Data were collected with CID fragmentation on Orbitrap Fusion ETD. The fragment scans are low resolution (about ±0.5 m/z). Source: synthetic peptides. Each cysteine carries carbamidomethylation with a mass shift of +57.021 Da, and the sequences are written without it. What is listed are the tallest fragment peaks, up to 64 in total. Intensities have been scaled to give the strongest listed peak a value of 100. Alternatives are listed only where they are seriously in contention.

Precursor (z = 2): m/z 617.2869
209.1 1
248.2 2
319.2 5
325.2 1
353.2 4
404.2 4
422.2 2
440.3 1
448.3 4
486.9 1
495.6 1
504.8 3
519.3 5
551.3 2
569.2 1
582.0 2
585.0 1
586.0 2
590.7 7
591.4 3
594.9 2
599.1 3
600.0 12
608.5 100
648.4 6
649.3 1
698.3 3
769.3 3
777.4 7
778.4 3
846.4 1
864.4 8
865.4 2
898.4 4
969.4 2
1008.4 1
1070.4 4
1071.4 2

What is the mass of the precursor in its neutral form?
Multiplying (m/z − 1.00728) by 2 gives a neutral mass of 1232.559 Da.

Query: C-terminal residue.
Lysine, i.e. K.

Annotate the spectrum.
248.2 -> y2, 319.2 -> y3, 448.3 -> y4, 519.3 -> y5, 648.4 -> y6, 777.4 -> y7, 864.4 -> y8, 504.8 -> y10^2+, 846.4 -> y8-H2O, 209.1 -> b2-NH3, 353.2 -> b4-NH3, 569.2 -> b6-NH3, 698.3 -> b7-NH3, 769.3 -> b8-NH3, 898.4 -> b9-NH3, 969.4 -> b10-NH3, 1070.4 -> b11-NH3, 608.5 -> precursor-H2O^2+, 649.3 -> y6 M+1, 778.4 -> y7 M+1, 865.4 -> y8 M+1, 1071.4 -> b11-NH3 M+1

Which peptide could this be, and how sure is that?
1. QPGSSEEAEATK [0.99]

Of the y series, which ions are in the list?
y2, y3, y4, y5, y6, y7, y8 and y10.

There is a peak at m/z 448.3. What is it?
Assignment for m/z 448.3: y4, i.e. the last 4 residues (EATK), charge 1+.

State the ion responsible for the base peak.
The signal at m/z 608.5 corresponds to precursor-H2O^2+, namely the whole peptide after loss of water.